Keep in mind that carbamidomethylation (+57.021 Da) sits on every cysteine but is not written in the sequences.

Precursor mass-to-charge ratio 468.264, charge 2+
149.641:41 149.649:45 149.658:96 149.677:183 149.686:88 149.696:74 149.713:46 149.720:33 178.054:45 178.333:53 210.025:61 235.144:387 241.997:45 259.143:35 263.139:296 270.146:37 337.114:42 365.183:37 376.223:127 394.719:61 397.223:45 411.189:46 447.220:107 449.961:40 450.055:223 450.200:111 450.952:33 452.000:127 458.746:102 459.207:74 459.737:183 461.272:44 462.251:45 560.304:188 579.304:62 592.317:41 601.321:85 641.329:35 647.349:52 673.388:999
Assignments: 447.220 is y4, 560.304 is y5, 673.388 is y6, 263.139 is b2, 376.223 is b3, 235.144 is a2
Interpretation: YVLLENGK
Conf.: 90%
Also possible: n/a
Mods: none; Molecular formula: C43H70N10O13; Calculated mass: 934.5124 Da; Bonds covered: 3 of 7; Protein's organism: Staphylococcus aureus; Neutral mass: 934.513 Da

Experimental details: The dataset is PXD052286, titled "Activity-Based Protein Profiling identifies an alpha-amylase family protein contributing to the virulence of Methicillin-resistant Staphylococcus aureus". Sample origin: Staphylococcus aureus. Experimental condition: strain: USA300 JE2; material: cells; medium: tryptic soy agar with 100 mM MgCl2; time: 24 h growth; extract: streptavidin enrichment of probe-labelled proteins. Protein digestion was performed with trypsin. The instrument was LTQ Orbitrap, and the fragmentation method was CID.